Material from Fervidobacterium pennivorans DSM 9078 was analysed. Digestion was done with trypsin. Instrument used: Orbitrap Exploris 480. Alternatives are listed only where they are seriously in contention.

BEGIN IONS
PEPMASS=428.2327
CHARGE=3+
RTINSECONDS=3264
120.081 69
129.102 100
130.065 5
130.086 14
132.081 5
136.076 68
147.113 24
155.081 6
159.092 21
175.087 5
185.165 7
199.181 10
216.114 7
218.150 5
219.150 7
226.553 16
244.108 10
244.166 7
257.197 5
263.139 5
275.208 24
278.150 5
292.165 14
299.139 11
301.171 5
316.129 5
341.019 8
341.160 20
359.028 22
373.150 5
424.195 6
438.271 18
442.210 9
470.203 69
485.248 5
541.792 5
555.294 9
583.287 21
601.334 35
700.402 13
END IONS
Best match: PGWEIVYYKK
Chance of being right: 0.99
Chemical formula: C64H91N13O15 | Error: +0.4 ppm | Bond coverage: 8 of 9 | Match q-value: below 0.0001 | Protein: 5'-nucleotidase/2',3'-cyclic phosphodiesterase-like hydrolase (Ferpe_1001, H9UC67) | Protein's organism: Fervidobacterium pennivorans | Residues whose order the peaks leave open: P1-G2
Fragment ions: 147.113 y1 | 275.208 y2 | 438.271 y3 | 601.334 y4 | 301.171 y4²⁺ | 700.402 y5 | 155.081 b2 | 341.160 b3 | 470.203 b4 | 583.287 b5 | 129.102 y1-H2O | 130.086 y1-NH3 | 257.197 y2-H2O | 442.210 a4 | 555.294 a5 | 216.114 internal GW-CO | 244.108 internal GW | 263.139 internal VY | 292.165 internal YK | 316.129 internal WE | 373.150 internal GWE | 136.076 imm(Y) | 159.092 imm(W)